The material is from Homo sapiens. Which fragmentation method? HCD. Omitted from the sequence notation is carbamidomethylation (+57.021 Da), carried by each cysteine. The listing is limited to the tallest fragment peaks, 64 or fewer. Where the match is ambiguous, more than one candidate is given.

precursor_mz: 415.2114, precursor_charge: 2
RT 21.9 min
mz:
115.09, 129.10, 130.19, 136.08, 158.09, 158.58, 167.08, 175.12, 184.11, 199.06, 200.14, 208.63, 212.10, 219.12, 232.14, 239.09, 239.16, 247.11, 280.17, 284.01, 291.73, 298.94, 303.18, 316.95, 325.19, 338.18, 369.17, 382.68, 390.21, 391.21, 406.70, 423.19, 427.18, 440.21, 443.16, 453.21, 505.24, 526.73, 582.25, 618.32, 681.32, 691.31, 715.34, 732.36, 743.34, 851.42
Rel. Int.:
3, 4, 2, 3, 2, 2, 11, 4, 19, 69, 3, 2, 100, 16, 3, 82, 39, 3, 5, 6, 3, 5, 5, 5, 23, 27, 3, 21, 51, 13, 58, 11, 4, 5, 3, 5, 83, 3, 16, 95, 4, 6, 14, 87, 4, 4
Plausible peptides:
- PNIDSAGR, 0.99
Modifications: none | Chemical formula: C33H56N12O13 | Calculated monoisotopic mass: 828.4090 Da | Precursor mass error: -0.9 ppm | Protein match: Ubiquitin-conjugating enzyme E2 T (UBE2T, Q9NPD8) | Residues the ladder does not order: none
Peak identities: 158.09 y_1-NH3, 175.12 y_1, 184.11 a_2, 212.10 b_2, 232.14 y_2, 303.18 y_3, 325.19 b_3, 390.21 y_4, 406.70 precursor-NH3 2+, 423.19 b_4-NH3, 440.21 b_4, 505.24 y_5, 618.32 y_6, 715.34 y_7-NH3, 732.36 y_7